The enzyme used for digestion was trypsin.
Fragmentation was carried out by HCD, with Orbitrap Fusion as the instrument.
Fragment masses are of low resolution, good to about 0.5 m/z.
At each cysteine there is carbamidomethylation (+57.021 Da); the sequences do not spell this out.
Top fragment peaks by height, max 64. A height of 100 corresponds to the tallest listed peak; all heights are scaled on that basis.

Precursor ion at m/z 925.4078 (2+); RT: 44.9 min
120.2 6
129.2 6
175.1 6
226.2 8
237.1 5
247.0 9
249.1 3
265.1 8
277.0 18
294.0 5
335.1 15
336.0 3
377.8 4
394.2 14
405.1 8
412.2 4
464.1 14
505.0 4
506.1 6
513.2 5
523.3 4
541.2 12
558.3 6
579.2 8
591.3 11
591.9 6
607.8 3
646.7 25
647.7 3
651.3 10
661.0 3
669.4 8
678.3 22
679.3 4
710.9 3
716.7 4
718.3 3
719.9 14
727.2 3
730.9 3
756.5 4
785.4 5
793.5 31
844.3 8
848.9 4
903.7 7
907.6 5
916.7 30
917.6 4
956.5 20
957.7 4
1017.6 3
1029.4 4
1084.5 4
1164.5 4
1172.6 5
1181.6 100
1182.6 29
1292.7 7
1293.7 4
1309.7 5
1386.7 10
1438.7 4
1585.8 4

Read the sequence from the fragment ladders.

With a charge of 2+, the precursor at m/z 925.4078 amounts to 1848.801 Da as a neutral molecule.

In the y series, reading runs from the C-terminus and begins at water plus a proton (19.018):
y1 175.1: +156.1 = R
y2 335.1: +160.0 = C(+57.02)
y3 464.1: +129.0 = E
y4 579.2: +115.1 = D
y5 678.3: +99.1 = V
y7 956.5: +278.2 = a gap that fits D + Y, or F + M, or M + M(+15.99) (order open)
y8 1084.5: +128.0 = K/Q
y9 1181.6: +97.1 = P
y10 1309.7: +128.1 = K/Q
y11 1438.7: +129.0 = E
y12 1585.8: +147.1 = F
From the last y ion up to MH+: 264.0 = a gap that fits T + Y (order open)

b ions, from the N-terminus, starting at a proton (1.007):
b2 265.1: +264.1 = a gap that fits T + Y (order open)
b3 412.2: +147.1 = F
b4 541.2: +129.0 = E
b5 669.4: +128.2 = K/Q
b ion 1172.6: +503.2 = unidentified residues
b ion 1386.7: +214.1 = a gap that fits D + V, or L/I + T (order open)
Whole peptide (MH+, less water) minus the last b ion: 445.1 = unidentified residues

Putting the steps together: [264.1]FE(K/Q)P(K/Q)[278.2]VDECR. This is not a full sequence.

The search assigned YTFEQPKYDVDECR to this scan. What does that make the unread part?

- YT: calculated 264.111, observed 264.1
- YD: calculated 278.090, observed 278.2
Whole peptide: calculated 1848.799 Da, measured 1848.801.

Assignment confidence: 99%
Fragment matches: 120.2 immonium F, 175.1 y1, 237.1 a2, 247.0 b2-H2O, 265.1 b2, 335.1 y2, 394.2 b3-H2O, 412.2 b3, 464.1 y3, 513.2 a4, 523.3 b4-H2O, 541.2 b4, 579.2 y4, 591.3 y9²⁺, 651.3 b5-H2O, 669.4 b5, 678.3 y5, 679.3 y5 iso1, 710.9 y11-H2O²⁺, 719.9 y11²⁺, 793.5 y6 or y12²⁺, 844.3 y13²⁺, 916.7 precursor-H2O²⁺, 956.5 y7, 1084.5 y8, 1164.5 y9-NH3, 1172.6 b9, 1181.6 y9, 1182.6 y9 iso1, 1292.7 y10-NH3, 1293.7 y10-NH3 iso1, 1309.7 y10, 1386.7 b11, 1438.7 y11, 1585.8 y12